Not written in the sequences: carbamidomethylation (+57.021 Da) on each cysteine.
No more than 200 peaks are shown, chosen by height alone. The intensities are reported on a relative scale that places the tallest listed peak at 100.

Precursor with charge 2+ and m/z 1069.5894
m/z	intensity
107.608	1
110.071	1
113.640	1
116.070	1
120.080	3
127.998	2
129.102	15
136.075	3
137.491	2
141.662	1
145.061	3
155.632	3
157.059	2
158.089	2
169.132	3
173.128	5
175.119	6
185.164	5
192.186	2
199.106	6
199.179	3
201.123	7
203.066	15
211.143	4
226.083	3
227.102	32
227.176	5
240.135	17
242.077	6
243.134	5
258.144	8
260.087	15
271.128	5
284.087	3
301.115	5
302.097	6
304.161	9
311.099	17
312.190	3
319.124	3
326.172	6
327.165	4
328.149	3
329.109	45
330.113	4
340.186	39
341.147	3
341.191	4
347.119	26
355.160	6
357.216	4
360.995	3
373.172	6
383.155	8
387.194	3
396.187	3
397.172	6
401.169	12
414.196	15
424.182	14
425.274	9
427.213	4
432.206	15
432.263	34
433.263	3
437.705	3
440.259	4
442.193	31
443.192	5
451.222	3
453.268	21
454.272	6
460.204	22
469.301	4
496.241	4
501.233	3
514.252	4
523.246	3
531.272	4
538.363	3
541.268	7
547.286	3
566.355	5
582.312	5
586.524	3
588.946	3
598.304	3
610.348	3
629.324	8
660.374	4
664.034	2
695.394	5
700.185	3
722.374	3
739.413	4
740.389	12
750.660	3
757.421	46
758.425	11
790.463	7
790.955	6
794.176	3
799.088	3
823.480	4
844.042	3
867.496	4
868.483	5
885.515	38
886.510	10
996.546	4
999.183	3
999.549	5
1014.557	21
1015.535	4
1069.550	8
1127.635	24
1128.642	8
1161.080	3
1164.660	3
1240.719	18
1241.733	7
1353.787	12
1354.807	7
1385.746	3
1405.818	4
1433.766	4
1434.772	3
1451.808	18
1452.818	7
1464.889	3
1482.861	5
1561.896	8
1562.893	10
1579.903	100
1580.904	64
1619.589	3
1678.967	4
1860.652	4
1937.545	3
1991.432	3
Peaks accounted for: [(432.26, "y3+"), (547.29, "y4+"), (660.37, "y5+"), (757.42, "y6+"), (885.52, "y7+"), (1014.56, "y8+"), (1127.64, "y9+"), (1240.72, "y10+"), (1353.79, "y11+"), (1482.86, "y12+"), (1579.90, "y13+"), (790.46, "y13++"), (1678.97, "y14+"), (203.07, "b2+"), (260.09, "b3+"), (347.12, "b4+"), (460.20, "b5+"), (996.55, "b18++"), (129.10, "y1-H2O+"), (258.14, "y2-H2O+"), (739.41, "y6-H2O+"), (740.39, "y6-NH3+"), (867.50, "y7-H2O+"), (868.48, "y7-NH3+"), (1561.90, "y13-H2O+"), (1562.89, "y13-NH3+"), (242.08, "b3-H2O+"), (329.11, "b4-H2O+"), (442.19, "b5-H2O+"), (541.27, "b6-H2O+"), (319.12, "a4+"), (432.21, "a5+"), (145.06, "internal GS"), (173.13, "internal SL-CO"), (199.11, "internal PE-CO"), (199.18, "internal LL-CO"), (201.12, "internal SL"), (211.14, "internal PL"), (227.10, "internal PE"), (227.18, "internal LL"), (243.13, "internal EL"), (326.17, "internal VPE"), (340.19, "internal PEL"), (357.22, "internal GSLV"), (373.17, "internal DGSL"), (453.27, "internal PELL"), (469.30, "internal ELLL"), (566.36, "internal PELLL"), (695.39, "internal PELLLE"), (330.11, "b4-H2O+ isotope"), (341.19, "internal PEL isotope"), (433.26, "y3+ isotope"), (443.19, "b5-H2O+ isotope"), (454.27, "internal PELL isotope"), (758.43, "y6+ isotope"), (1128.64, "y9+ isotope"), (1241.73, "y10+ isotope"), (1580.90, "y13+ isotope")]
Interpretation: SDGSLVPELLLEKPLDREK - very strong
Modified residues: none
Intensity explained: 69%
Cleavages seen: 16 of 18
Neutral mass: 2137.164 Da
Order not shown by the fragments: S1-D2, R17-E18

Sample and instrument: Recorded for this sample: run type: standard. Ions fragmented via HCD. Sample: chemically synthesised peptides.